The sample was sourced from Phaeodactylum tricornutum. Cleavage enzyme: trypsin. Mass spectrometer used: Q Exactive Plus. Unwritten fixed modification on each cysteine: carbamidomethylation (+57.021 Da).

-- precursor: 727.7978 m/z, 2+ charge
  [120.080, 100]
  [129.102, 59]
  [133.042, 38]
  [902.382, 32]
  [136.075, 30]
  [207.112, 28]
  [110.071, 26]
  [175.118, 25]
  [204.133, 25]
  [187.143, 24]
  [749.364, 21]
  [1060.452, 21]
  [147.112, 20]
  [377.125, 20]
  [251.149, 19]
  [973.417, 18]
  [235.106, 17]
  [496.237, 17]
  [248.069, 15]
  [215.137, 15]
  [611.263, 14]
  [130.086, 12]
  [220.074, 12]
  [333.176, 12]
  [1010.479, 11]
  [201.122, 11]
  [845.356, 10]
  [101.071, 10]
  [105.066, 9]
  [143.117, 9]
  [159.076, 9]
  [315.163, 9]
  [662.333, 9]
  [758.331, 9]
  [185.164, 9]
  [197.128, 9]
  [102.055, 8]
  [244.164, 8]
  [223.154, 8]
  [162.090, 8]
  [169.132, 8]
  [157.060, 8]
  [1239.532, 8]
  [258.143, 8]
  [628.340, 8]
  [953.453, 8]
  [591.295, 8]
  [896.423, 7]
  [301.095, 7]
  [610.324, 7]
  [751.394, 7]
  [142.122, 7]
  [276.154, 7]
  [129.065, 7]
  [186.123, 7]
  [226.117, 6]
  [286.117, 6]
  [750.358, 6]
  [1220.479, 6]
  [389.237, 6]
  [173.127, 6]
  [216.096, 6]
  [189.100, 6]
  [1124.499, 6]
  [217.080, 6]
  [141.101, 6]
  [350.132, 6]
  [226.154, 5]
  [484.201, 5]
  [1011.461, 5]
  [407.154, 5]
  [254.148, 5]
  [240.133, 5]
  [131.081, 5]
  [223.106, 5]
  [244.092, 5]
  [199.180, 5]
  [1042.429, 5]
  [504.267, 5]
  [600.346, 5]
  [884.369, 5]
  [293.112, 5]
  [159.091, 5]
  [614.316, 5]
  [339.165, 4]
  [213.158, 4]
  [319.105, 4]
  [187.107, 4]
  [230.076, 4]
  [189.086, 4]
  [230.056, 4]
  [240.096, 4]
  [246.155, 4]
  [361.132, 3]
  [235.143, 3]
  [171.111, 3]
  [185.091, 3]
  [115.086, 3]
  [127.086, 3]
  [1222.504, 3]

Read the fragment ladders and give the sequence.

Precursor m/z 727.7978, charge 2+, neutral mass 1453.581 Da.

With water plus a proton (19.018) as the starting point, the y ladder from the C-terminus reads:
y1 147.112: +128.094 = K
y2 204.133: +57.021 = G
y3 333.176: +129.043 = E
y4 496.237: +163.061 = Y
y5 611.263: +115.026 = D
y6 758.331: +147.068 = F
y7 845.356: +87.025 = S
y8 902.382: +57.026 = G
y9 973.417: +71.035 = A
y10 1060.452: +87.035 = S
y11 1220.479: +160.027 = C(+57.02)
Remainder from the last y ion to MH+: 234.11 = a gap that may be A + Y, or F + S, or H + P (this step gives no order)

These singly charged ions give only part of the sequence: <234.11>CSAGSFDYEGK.

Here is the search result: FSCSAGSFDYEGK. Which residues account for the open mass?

- FS: calculated 234.100, observed 234.11
Calculated mass 1453.582 Da; observed 1453.581 Da.

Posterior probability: 99%
Fragment ions:
imm F	120.080
y1-H2O	129.102
imm C(cam)	133.042
y8	902.382
imm Y	136.075
a2	207.112
y2	204.133
y10	1060.452
y1	147.112
b3-H2O	377.125
y9	973.417
b2	235.106
y4	496.237
y5	611.263
y1-NH3	130.086
y3	333.176
y7	845.356
y3-H2O	315.163
y6	758.331
imm E	102.055
internal CSA-H2O	301.095
y2-H2O	186.123
y11	1220.479
internal SAG	216.096
internal SFD	350.132
internal GSFD	407.154
y8-H2O	884.369
internal CSA	319.105
y2-NH3	187.107
Probably mixed in: LTDNGGFSASDIEK, charge 2, m/z 727.34; its peaks: b2 215.137, y2 276.154, y3 389.237, y5 591.295, y6 662.333, y7 749.364, y8 896.423, y9 953.453, y12 1239.532